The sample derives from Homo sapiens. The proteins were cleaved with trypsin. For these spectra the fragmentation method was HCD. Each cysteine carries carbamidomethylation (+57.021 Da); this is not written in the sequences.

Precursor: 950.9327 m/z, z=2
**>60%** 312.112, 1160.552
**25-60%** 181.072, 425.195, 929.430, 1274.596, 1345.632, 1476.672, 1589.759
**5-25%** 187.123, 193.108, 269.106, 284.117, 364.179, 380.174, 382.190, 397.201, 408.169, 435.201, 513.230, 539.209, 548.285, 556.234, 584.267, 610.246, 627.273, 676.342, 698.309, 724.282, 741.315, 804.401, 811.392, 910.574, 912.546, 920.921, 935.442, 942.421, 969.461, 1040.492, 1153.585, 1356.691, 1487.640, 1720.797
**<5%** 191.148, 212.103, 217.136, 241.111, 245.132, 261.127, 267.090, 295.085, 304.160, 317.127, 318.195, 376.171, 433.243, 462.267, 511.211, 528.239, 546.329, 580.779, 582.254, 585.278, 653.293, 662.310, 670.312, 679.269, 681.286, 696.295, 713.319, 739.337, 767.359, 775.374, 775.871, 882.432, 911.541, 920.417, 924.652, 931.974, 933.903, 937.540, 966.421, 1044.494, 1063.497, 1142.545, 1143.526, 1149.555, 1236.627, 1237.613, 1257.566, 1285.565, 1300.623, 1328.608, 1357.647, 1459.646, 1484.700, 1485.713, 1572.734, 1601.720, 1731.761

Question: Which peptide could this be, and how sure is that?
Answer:
#1 (+43.01)-HMIMANPQMQQLMER, probability 0.99

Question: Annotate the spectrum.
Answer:
b1	181.072
internal NP	212.103
internal MI-CO	217.136
internal MI	245.132
a2	284.117
y2	304.160
b2	312.112
internal MAN	317.127
internal MIM	376.171
a3	397.201
b3	425.195
y3	435.201
a4	528.239
y4	548.285
b4	556.234
y9++	580.779
b5	627.273
y5	676.342
a6	713.319
b6-NH3	724.282
b6	741.315
y6	804.401
y7	935.442
precursor-NH3++	942.421
b8	966.421
y8	1063.497
y9-H2O	1142.545
y9-NH3	1143.526
y9	1160.552
y10-NH3	1257.566
y10	1274.596
y11-NH3	1328.608
y11	1345.632
y12-NH3	1459.646
y12	1476.672
y13-NH3	1572.734
y13	1589.759
y14	1720.797

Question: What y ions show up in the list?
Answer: y2, y3, y4, y5, y6, y7, y8, y9, y10, y11, y12, y13 and y14.

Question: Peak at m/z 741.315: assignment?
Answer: The peak at m/z 741.315 is the ion b6, which here means the first 6 residues (HMIMAN), charge 1+.